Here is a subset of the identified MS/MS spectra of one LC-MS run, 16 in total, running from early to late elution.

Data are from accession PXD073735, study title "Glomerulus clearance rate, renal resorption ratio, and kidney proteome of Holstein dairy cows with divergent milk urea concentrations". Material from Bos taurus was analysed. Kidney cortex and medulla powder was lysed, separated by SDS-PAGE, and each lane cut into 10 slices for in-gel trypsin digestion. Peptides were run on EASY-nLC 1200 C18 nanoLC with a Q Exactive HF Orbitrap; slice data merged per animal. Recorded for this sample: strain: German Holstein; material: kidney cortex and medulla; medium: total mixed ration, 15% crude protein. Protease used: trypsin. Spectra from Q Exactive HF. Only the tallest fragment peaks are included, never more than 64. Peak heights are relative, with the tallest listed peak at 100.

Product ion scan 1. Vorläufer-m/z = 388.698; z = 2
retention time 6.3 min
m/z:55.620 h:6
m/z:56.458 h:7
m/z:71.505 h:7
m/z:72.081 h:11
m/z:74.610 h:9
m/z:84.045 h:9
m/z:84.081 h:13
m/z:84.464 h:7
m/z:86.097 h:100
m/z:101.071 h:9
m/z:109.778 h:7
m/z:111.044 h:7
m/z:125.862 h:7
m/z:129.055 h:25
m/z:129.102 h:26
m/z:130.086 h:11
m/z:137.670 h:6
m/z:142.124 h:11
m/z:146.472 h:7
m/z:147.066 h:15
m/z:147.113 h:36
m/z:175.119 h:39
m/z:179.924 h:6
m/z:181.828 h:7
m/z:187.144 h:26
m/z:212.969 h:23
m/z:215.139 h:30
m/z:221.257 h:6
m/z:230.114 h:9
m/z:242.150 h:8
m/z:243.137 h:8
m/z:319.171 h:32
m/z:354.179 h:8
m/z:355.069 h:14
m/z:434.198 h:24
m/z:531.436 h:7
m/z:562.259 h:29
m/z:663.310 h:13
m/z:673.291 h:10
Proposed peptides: {"LTQDGSR": "98%"}
Modified residues: none | Neutral mass: 775.381 Da | Order taken from the database: G5-S6
Peak assignments: imm. Q-NH3 at 84.045, imm. L/I at 86.097, imm. Q at 101.071, y1 at 175.119, a2 at 187.144, b2 at 215.139, TQ internal at 230.114, y3 at 319.171, y4 at 434.198, y5 at 562.259, y6 at 663.310

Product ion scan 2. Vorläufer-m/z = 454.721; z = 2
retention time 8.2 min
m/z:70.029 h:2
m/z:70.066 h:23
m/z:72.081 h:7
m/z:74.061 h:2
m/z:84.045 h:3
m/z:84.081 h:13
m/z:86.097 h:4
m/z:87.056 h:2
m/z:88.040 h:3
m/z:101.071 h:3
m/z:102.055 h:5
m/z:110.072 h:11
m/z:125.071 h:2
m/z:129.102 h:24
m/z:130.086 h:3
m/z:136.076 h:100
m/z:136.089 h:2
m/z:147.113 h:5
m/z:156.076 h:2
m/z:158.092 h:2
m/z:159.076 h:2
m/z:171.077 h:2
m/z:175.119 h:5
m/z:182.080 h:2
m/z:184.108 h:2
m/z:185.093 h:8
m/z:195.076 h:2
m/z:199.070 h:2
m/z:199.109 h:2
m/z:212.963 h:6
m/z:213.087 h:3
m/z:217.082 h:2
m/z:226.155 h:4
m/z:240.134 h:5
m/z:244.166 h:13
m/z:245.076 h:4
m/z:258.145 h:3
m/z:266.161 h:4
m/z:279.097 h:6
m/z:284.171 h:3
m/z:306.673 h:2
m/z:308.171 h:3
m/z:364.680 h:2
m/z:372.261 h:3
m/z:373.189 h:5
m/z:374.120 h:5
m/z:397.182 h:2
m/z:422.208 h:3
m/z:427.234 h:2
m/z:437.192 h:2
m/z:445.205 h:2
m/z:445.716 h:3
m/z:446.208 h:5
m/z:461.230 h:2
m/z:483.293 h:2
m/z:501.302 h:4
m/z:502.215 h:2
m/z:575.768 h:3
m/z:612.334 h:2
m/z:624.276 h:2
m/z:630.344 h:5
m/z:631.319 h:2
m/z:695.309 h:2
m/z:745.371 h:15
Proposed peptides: {"YDEEKPK": "99%"}
Modified residues: none | Neutral mass: 907.427 Da | Order taken from the database: none
Peak assignments: imm. P at 70.066, imm. E-H2O at 84.045, imm. K-NH3 at 84.081, imm. D at 88.040, imm. E at 102.055, y1-H2O at 129.102, y1-NH3 at 130.086, imm. Y at 136.076, y1 at 147.113, DE-CO internal at 217.082, y2-H2O at 226.155, EK-H2O internal at 240.134, y2 at 244.166, DE internal at 245.076, EK internal at 258.145, b2 at 279.097, y5-H2O++ at 306.673, y6-NH3++ at 364.680, y3 at 372.261, y6++ at 373.189, DEE internal at 374.120, precursor-H2O++ at 445.716, precursor-NH3++ at 446.208, y4-H2O at 483.293, y4 at 501.302, DEEK internal at 502.215, y5-H2O at 612.334, y5 at 630.344, y6 at 745.371

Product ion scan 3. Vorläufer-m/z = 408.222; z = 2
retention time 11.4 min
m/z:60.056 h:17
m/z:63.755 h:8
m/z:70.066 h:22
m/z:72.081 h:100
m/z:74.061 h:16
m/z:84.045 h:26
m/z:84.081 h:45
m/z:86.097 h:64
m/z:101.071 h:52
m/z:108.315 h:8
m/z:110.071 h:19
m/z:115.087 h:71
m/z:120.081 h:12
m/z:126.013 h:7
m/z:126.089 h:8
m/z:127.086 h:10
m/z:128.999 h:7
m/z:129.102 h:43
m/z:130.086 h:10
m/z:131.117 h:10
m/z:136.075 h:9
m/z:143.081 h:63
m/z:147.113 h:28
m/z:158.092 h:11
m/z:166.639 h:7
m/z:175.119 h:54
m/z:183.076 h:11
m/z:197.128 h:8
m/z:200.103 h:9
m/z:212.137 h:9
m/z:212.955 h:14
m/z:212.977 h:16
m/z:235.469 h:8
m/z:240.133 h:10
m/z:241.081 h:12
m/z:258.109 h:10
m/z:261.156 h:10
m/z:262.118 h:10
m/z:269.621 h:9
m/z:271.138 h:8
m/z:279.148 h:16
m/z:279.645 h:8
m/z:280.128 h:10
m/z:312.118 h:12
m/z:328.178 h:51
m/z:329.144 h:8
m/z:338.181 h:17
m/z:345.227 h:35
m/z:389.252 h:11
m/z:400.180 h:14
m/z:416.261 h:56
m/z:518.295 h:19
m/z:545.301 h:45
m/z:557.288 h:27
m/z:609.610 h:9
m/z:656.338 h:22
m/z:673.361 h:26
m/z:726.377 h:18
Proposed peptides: {"AAQEAGLR": "99%"}
Modified residues: none | Neutral mass: 814.429 Da | Order taken from the database: G6-L7
Peak assignments: imm. E-H2O at 84.045, imm. L/I at 86.097, imm. Q at 101.071, a2 at 115.087, b2 at 143.081, y1-NH3 at 158.092, y1 at 175.119, AQ internal at 200.103, QE internal at 258.109, b3 at 271.138, y6-H2O++ at 328.178, AQE internal at 329.144, y3 at 345.227, b4 at 400.180, y4 at 416.261, y5 at 545.301, y6-NH3 at 656.338, y6 at 673.361, y7-H2O at 726.377

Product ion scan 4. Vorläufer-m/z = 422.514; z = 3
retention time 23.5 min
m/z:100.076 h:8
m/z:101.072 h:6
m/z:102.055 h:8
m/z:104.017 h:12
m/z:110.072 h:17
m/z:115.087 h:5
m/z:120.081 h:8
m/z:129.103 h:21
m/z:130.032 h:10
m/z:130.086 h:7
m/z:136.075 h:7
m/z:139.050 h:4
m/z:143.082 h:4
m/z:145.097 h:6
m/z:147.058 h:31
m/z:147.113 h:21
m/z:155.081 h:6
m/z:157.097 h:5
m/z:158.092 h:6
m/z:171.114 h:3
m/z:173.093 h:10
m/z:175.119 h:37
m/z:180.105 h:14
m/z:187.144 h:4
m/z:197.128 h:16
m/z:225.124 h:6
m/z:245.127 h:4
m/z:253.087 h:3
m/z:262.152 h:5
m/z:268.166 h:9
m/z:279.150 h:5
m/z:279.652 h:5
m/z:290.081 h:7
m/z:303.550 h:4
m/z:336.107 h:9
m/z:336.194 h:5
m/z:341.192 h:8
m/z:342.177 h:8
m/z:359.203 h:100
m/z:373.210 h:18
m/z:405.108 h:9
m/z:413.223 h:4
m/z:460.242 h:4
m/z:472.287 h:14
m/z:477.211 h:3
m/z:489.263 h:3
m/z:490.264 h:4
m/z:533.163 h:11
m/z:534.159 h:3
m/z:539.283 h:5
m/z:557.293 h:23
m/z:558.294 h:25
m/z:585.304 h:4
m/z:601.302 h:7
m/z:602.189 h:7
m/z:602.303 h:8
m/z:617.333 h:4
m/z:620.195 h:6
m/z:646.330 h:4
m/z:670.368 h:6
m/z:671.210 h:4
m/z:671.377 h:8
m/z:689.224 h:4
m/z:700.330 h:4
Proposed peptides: {"C[Propionamide]DDQSC[Propionamide]IPSR": "99%"}
Modified residues: propionamide on C1 and propionamide on C6 | Neutral mass: 1264.520 Da | Order taken from the database: C1-D2
Peak assignments: imm. Q at 101.072, a1 at 147.058, y1-NH3 at 158.092, y1 at 175.119, y3++ at 180.105, y2-NH3 at 245.127, y2 at 262.152, b2 at 290.081, y3-H2O at 341.192, y3-NH3 at 342.177, y3 at 359.203, b3 at 405.108, y4 at 472.287, b4 at 533.163, b5-H2O at 602.189, b5 at 620.195, y5 at 646.330

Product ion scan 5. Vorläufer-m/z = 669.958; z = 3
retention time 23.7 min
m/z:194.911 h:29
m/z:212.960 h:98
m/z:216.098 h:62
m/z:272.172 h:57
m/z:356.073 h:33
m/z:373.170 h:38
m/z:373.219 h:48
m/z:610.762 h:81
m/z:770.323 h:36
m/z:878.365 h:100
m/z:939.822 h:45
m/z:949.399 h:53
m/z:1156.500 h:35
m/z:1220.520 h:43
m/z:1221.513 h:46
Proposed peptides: {"SQEATEAAPSSAGDM[Oxidation]ADTPR": "90%"}
Modified residues: oxidation on M15 | Neutral mass: 2006.852 Da | Order taken from the database: S1-Q2, E3-A8, P9-S11, G13-D17, P19-R20
Peak assignments: b2 at 216.098, y2 at 272.172, ATEA internal at 373.170, y3 at 373.219, y12++ at 610.762, b8-H2O at 770.323, y8 at 878.365, y9 at 949.399, y12 at 1220.520, y12 13C at 1221.513

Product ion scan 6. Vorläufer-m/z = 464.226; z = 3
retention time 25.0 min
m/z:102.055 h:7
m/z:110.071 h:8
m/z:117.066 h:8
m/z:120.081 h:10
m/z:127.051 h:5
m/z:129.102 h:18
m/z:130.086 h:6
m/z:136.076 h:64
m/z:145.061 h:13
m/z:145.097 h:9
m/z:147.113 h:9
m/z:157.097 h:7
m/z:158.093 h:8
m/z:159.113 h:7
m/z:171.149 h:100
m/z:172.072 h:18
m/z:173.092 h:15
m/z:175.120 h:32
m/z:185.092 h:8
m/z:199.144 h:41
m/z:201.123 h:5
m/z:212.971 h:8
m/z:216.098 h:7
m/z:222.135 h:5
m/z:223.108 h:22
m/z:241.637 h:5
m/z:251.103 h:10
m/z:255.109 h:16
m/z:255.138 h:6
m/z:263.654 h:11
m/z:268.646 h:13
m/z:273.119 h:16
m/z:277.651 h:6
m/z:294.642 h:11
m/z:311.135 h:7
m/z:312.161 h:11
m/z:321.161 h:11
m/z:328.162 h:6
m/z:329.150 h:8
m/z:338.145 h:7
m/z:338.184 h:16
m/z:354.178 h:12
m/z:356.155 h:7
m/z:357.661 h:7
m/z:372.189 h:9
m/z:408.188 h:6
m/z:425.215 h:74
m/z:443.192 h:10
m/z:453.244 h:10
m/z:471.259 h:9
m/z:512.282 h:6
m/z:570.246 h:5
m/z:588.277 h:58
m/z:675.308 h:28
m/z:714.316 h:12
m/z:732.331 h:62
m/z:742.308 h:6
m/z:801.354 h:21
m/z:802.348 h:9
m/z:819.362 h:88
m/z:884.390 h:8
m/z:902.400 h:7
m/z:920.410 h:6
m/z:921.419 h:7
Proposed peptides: {"VVGNTTSGSYSYR": "99%"}
Modified residues: none | Neutral mass: 1389.656 Da | Order taken from the database: G3-T5
Peak assignments: SG-CO internal at 117.066, SG-H2O internal at 127.051, VG-CO internal at 129.102, imm. Y at 136.076, SG internal at 145.061, VG internal at 157.097, y1-NH3 at 158.093, a2 at 171.149, GN internal at 172.072, y1 at 175.120, b2 at 199.144, NT internal at 216.098, SY-CO internal at 223.108, SY internal at 251.103, GNT-H2O internal at 255.109, GNT internal at 273.119, y4++ at 294.642, y5-H2O++ at 329.150, y2 at 338.184, y6-H2O++ at 357.661, VGNT internal at 372.189, y3-NH3 at 408.188, y3 at 425.215, b5-H2O at 453.244, b5 at 471.259, y4 at 588.277, y5 at 675.308, y6-H2O at 714.316, y6 at 732.331, y7-H2O at 801.354, y7 at 819.362, y8-H2O at 902.400, y8 at 920.410, y8 13C at 921.419

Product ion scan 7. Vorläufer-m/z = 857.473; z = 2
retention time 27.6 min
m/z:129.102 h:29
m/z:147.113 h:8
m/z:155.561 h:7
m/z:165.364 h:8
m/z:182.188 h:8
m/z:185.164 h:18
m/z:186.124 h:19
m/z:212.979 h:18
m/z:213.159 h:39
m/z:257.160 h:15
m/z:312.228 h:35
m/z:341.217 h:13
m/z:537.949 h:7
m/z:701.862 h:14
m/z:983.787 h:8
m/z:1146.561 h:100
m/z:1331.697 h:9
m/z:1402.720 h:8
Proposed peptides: {"VLVAGKPAESSAVAASEK": "90%"}
Modified residues: none | Neutral mass: 1712.931 Da | Order taken from the database: V1-L2, A4-K6, P7-E17
Peak assignments: y1-H2O at 129.102, y1 at 147.113, a2 at 185.164, GK internal at 186.124, b2 at 213.159, AGK internal at 257.160, b3 at 312.228, LVAG internal at 341.217, y15++ at 701.862, y12 at 1146.561, y15 at 1402.720

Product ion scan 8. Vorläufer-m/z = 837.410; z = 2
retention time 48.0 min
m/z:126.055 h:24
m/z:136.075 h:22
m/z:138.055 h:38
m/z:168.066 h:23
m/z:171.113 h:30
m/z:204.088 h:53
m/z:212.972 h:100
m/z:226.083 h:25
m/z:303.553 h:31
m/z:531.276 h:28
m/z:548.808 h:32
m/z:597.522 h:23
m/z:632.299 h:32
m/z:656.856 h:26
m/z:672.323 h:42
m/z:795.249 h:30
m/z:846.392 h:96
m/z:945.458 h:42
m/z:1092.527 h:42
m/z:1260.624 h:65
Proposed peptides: {"GIENPAFVSSSPDTPR": "90%"}
Modified residues: none | Neutral mass: 1672.805 Da | Order taken from the database: G1-I2, E3-N4, P5-A6, S11-R16
Peak assignments: b2 at 171.113, y6 at 672.323, y8 at 846.392, y9 at 945.458, y10 at 1092.527, y12 at 1260.624

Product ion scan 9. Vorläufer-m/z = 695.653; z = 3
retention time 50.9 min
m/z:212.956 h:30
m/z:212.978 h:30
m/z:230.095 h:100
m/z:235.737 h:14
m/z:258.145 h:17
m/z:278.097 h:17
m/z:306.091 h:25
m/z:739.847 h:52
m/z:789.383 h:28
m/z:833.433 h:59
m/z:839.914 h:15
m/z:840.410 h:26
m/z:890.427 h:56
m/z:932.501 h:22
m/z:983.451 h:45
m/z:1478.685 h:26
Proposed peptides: {"C[Propionamide]MTTVSWDGDKLEC[Propionamide]VQK": "90%"}
Modified residues: propionamide on C1 and propionamide on C14 | Neutral mass: 2083.937 Da | Order taken from the database: C1-M2, S6-K17
Peak assignments: y2-NH3 at 258.145, a2 at 278.097, b2 at 306.091, y12++ at 739.847, y13++ at 789.383, y14++ at 839.914, y14++ 13C at 840.410, y15++ at 890.427, y12 at 1478.685

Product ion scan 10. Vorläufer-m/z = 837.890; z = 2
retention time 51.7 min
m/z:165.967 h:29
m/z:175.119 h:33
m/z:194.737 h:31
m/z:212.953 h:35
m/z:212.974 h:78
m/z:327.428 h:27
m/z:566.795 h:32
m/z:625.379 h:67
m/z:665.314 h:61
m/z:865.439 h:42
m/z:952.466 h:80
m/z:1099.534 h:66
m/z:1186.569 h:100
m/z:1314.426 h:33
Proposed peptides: {"SSQWSFSSISSSTQR": "90%"}
Modified residues: none | Neutral mass: 1673.765 Da | Order taken from the database: S1-W4, S8-I9, S10-Q14
Peak assignments: y1 at 175.119, y6 at 665.314, y8 at 865.439, y9 at 952.466, y10 at 1099.534, y11 at 1186.569

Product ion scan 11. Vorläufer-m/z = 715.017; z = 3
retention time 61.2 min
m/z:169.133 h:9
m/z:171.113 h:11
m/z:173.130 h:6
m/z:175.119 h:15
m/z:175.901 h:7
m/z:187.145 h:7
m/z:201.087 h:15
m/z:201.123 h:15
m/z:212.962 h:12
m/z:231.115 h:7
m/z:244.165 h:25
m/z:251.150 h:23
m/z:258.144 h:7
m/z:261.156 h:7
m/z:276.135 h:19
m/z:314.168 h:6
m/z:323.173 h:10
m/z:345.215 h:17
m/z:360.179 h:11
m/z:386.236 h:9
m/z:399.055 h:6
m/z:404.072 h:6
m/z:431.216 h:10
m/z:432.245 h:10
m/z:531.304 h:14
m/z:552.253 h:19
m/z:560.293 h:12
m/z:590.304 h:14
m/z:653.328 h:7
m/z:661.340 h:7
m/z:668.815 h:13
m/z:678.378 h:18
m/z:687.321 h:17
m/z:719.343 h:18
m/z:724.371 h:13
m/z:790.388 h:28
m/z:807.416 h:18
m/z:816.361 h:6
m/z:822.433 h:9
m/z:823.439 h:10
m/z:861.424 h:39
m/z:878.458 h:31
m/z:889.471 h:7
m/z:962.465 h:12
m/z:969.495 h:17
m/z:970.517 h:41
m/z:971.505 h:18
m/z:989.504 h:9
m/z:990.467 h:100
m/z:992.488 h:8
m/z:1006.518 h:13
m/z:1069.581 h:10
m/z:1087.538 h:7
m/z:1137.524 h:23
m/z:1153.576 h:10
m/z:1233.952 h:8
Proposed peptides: {"[Gln->pyro-Glu]-QPRPQEAAEFQAEFVSTPK": "99%"}
Modified residues: cyclisation to pyroglutamate on the N-terminus | Neutral mass: 2142.029 Da | Order taken from the database: Q1-Q5, P18-K19
Peak assignments: EA internal at 201.087, y2 at 244.165, FQ internal at 276.135, y3 at 345.215, b6++ at 360.179, b8++ at 431.216, y4 at 432.245, y5 at 531.304, b5 at 590.304, b12++ at 668.815, y6 at 678.378, b6 at 719.343, b7 at 790.388, y7 at 807.416, b8 at 861.424, y8 at 878.458, a9 at 962.465, y9-NH3 at 989.504, b9 at 990.467, y9 at 1006.518, b10 at 1137.524, y10 at 1153.576

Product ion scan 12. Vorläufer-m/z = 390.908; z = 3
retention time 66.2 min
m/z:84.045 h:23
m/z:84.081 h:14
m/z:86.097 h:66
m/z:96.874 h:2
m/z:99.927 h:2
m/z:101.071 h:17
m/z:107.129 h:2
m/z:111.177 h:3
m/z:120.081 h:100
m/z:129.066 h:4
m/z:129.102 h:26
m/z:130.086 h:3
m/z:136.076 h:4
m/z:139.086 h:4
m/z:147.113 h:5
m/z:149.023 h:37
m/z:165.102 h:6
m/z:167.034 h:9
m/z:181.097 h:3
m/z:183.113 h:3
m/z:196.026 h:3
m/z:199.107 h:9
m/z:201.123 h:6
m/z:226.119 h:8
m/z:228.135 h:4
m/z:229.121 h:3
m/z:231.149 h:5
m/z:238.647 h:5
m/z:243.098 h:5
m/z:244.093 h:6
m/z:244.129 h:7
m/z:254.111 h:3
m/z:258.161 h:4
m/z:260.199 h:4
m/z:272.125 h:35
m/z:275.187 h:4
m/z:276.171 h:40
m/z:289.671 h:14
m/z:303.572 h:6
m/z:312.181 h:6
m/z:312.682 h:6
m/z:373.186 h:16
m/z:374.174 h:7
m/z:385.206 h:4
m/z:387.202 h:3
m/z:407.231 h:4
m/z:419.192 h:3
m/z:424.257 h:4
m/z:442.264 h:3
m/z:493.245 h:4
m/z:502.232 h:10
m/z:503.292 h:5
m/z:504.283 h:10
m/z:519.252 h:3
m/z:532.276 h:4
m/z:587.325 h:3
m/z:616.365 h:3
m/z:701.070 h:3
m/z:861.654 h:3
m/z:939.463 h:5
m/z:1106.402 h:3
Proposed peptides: {"QVITLLNELK": "99%"}
Modified residues: none | Neutral mass: 1169.702 Da | Order taken from the database: Q1-V2, I3-T4, N7-E8
Peak assignments: imm. E-H2O at 84.045, imm. K-NH3 at 84.081, imm. L/I at 86.097, a1 at 101.071, y1-H2O at 129.102, y1-NH3 at 130.086, y1 at 147.113, b2 at 228.135, y2 at 260.199, b4-H2O at 424.257, b4 at 442.264, y4 at 503.292, y5 at 616.365

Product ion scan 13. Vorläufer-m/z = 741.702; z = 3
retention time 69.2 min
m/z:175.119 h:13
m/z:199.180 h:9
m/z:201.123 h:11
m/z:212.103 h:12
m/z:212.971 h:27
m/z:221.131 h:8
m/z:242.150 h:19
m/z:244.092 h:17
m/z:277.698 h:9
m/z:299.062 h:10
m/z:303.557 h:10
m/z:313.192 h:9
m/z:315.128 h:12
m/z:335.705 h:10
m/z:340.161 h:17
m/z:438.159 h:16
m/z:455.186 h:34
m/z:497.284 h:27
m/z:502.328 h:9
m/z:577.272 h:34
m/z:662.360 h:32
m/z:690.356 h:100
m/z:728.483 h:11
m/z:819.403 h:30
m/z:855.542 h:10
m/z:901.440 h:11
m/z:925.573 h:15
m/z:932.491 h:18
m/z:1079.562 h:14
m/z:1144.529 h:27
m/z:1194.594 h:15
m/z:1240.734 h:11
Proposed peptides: {"REQYIPNQDFLDSDLLEK": "90%"}
Modified residues: none | Neutral mass: 2222.084 Da | Order taken from the database: R1-Y4, P6-N7, D12-D14, L15-K18
Peak assignments: PN internal at 212.103, QD internal at 244.092, PNQ internal at 340.161, PNQD internal at 455.186, y4 at 502.328, b4 at 577.272, a5 at 662.360, b5 at 690.356, y7 at 819.403, b7 at 901.440, y8 at 932.491, y9 at 1079.562, b9 at 1144.529, y10 at 1194.594

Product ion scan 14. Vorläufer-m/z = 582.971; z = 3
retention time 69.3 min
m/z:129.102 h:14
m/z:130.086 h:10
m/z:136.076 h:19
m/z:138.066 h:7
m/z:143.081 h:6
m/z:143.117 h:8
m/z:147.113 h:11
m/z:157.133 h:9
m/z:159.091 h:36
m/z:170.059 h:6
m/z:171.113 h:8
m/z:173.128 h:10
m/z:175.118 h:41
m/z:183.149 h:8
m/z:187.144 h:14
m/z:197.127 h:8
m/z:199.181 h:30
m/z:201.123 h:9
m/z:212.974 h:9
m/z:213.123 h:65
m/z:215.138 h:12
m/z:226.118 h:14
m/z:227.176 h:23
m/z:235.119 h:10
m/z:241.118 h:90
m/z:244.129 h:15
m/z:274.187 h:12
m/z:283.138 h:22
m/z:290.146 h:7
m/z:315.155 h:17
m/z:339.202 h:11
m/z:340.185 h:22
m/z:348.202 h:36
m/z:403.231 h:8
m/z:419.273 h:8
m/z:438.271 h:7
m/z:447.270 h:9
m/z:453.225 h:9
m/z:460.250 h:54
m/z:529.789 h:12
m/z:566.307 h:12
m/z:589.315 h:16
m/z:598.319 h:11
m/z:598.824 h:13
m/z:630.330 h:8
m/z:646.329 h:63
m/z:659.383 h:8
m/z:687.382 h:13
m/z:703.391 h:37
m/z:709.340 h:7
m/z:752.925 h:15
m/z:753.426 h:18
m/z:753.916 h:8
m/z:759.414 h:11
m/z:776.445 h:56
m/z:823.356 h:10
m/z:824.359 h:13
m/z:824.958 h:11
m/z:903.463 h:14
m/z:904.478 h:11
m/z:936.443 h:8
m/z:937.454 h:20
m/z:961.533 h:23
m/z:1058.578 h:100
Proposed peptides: {"AATIVATSEGSLWGLDR": "99%"}
Modified residues: none | Neutral mass: 1745.891 Da | Order taken from the database: I4-E9, G10-S11
Peak assignments: b2 at 143.081, imm. W at 159.091, y1 at 175.118, b3-H2O at 226.118, b3 at 244.129, y2 at 290.146, y5-NH3++ at 315.155, b4-H2O at 339.202, y3 at 403.231, b5-H2O at 438.271, y4 at 460.250, y5 at 646.329, y6 at 759.414, y8 at 903.463

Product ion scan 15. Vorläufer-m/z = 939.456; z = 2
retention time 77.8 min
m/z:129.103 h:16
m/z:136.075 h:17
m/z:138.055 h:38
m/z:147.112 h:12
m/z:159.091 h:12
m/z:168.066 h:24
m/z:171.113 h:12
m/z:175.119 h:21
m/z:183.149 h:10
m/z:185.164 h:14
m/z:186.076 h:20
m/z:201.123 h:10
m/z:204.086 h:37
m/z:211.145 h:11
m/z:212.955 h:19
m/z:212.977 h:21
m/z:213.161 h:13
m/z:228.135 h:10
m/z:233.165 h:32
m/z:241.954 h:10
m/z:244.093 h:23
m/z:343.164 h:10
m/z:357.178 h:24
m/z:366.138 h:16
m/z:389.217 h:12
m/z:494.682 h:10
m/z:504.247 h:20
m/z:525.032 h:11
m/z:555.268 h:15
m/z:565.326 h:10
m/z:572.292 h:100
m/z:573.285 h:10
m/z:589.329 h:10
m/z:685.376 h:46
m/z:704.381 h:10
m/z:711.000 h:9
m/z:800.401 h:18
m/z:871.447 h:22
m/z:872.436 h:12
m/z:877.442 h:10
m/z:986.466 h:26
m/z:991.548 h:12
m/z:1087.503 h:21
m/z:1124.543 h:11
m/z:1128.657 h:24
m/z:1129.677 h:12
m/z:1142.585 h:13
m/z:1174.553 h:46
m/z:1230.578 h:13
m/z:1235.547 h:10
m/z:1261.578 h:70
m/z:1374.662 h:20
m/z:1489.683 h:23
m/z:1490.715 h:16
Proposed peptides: {"FLQDLSSTDADLPWNR": "99%"}
Modified residues: none | Neutral mass: 1876.897 Da | Order taken from the database: F1-Q3, P13-N15
Peak assignments: imm. W at 159.091, y1 at 175.119, LP-CO internal at 183.149, LS internal at 201.123, LP internal at 211.145, a2 at 233.165, QD internal at 244.093, LQD internal at 357.178, b3 at 389.217, b4 at 504.247, y4-NH3 at 555.268, y4 at 572.292, y5 at 685.376, y6 at 800.401, y7 at 871.447, y8 at 986.466, y9 at 1087.503, y10 at 1174.553, y11 at 1261.578, y12 at 1374.662, y13 at 1489.683

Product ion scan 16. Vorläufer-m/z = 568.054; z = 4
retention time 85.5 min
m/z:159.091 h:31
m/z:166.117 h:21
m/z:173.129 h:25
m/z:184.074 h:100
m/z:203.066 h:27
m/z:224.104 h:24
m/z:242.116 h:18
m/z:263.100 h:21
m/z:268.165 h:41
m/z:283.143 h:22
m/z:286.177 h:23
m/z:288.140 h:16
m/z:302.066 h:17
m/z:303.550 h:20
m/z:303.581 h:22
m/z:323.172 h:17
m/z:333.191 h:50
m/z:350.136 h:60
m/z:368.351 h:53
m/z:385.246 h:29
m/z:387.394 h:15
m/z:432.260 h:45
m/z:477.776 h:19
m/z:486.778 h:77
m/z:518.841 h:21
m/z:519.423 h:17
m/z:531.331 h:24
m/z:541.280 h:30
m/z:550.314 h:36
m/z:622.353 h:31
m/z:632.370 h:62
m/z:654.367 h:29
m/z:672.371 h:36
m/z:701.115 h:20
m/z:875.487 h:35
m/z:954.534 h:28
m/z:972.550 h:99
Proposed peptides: {"ATLVC[Propionamide]LISDFYPGSVTVVWK": "90%"}
Modified residues: propionamide on C5 | Neutral mass: 2268.187 Da | Order taken from the database: A1-L3, C5-L6, I7-Y11, G13-V15, W19-K20
Peak assignments: imm. W at 159.091, SD internal at 203.066, DF internal at 263.100, b3-H2O at 268.165, b3 at 286.177, y2 at 333.191, SDF internal at 350.136, b4 at 385.246, y3 at 432.260, y9-H2O++ at 477.776, y9++ at 486.778, y4 at 531.331, b5-H2O at 541.280, y5 at 632.370, b6-H2O at 654.367, b6 at 672.371, y8 at 875.487, y9-H2O at 954.534, y9 at 972.550